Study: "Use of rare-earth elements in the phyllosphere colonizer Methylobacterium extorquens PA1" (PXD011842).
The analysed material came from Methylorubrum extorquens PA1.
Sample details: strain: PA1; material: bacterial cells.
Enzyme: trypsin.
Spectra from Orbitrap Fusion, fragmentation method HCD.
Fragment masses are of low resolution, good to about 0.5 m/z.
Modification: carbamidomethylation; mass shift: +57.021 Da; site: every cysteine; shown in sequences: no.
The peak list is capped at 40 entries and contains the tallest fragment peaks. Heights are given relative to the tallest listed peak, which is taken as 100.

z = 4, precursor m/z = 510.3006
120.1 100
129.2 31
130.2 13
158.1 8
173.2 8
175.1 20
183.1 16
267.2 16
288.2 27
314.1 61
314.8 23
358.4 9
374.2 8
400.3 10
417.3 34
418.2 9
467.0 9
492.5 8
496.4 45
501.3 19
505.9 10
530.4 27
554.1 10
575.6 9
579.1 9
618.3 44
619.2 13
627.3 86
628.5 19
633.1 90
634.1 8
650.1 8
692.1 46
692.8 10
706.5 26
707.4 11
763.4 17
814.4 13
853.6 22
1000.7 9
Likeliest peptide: LGLKPGDRVTLGGFPIEIR 0.99
Modifications: none | Mass error: -0.1 ppm | Share of listed intensity explained: 59% | Organism: Methylorubrum extorquens | Observed mass: 2037.173 Da
Peak assignments: 120.1 = immonium F | 158.1 = y1-NH3 | 175.1 = y1 | 288.2 = y2 | 314.1 = y5²⁺ | 400.3 = y3-NH3 | 417.3 = y3 | 418.2 = y3 13C | 492.5 = y9-H2O²⁺ | 501.3 = y9²⁺ | 505.9 = prec-H2O⁴⁺ | 530.4 = y4 | 627.3 = y5 | 628.5 = y5 13C | 633.1 = b13²⁺ | 706.5 = b14²⁺ | 814.4 = y15²⁺ or y7-NH3